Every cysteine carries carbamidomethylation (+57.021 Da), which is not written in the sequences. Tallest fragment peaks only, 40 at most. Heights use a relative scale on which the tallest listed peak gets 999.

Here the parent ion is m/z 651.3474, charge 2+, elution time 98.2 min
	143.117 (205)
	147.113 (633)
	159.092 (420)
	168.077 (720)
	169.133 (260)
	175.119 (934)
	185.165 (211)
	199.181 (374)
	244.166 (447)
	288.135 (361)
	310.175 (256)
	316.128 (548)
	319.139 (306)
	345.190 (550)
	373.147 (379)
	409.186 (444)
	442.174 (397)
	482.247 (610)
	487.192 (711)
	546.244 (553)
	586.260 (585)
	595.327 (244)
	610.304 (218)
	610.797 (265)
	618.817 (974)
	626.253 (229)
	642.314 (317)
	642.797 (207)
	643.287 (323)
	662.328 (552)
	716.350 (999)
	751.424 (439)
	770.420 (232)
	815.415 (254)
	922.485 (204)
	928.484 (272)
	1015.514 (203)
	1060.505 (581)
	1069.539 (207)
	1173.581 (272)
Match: KLGFDVAFNYK [0.90]
Modifications: none | Precursor error: -1.0 ppm | Explained intensity: 12% | Cleavages seen: 5 of 10 | Observed mass: 1300.680 Da
Ions assigned: 147.11 (y1), 310.18 (y2), 642.31 (y5), 1060.51 (y9), 1173.58 (y10)

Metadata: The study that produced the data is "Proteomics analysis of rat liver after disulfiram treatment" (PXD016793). The sample material stems from Rattus norvegicus. Recorded for this sample: strain: Sprague-Dawley; material: liver; treatment: disulfiram; dose: 100 mg/kg body weight; medium: standard diet; time: 12 weeks. The proteins were cleaved with trypsin. Fragmentation by HCD; spectra measured on Q Exactive.